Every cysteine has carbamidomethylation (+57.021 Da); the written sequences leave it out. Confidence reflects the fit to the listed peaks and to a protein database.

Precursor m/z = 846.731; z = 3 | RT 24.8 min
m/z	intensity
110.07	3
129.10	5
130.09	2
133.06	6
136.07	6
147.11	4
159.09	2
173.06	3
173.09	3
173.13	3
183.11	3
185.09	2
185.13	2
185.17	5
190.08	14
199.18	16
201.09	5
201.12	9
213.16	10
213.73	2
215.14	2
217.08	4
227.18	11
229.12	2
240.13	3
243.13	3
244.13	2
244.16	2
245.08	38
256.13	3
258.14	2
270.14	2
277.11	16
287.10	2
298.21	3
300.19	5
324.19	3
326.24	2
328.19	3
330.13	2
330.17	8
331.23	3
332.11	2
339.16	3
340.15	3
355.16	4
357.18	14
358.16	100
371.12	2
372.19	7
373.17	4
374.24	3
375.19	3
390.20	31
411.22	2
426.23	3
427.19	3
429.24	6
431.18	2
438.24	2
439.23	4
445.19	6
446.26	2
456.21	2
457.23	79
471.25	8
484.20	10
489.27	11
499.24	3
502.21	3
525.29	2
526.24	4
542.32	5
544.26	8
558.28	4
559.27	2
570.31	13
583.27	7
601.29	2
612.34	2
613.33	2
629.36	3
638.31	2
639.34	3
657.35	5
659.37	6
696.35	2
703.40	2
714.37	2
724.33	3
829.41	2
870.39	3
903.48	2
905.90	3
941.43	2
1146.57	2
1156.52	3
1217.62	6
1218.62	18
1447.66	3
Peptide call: ILAEETAAYEGN[+0.9840]ENEAEKEDALK
Conf.: 85%
PTMs: deamidation on N12
Molecular formula: C107H168N26O45
Matched intensity: 14%
Bonds covered: 13 of 22
Taxon: Saccharomyces cerevisiae
Neutral mass: 2537.171 Da
Order not shown by the fragments: E4-T6, Y9-E10, G11-N12, N14-E15, A16-E17, K18-E19, A21-L22
Peak labels: y1-H2O (129.10); y1-NH3 (130.09); imm(Y) (136.07); y1 (147.11); a2 (199.18); b2 (227.18); b3 (298.21); y3 (331.23); y4-NH3 (429.24); y4 (446.26); y5-NH3 (558.28); y11++ (638.31); b6-H2O (639.34); b6 (657.35); y6 (703.40); y13++ (724.33); y15++ (870.39); y8 (903.48); y16++ (905.90); y17++ (941.43); y10 (1146.57); y21++ (1156.52); y13 (1447.66)

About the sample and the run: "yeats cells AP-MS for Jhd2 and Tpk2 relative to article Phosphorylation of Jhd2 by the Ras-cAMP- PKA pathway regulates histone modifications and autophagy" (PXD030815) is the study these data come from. organism=Saccharomyces cerevisiae. The protease here was trypsin. Fragmentation: HCD; instrument: Q Exactive HF.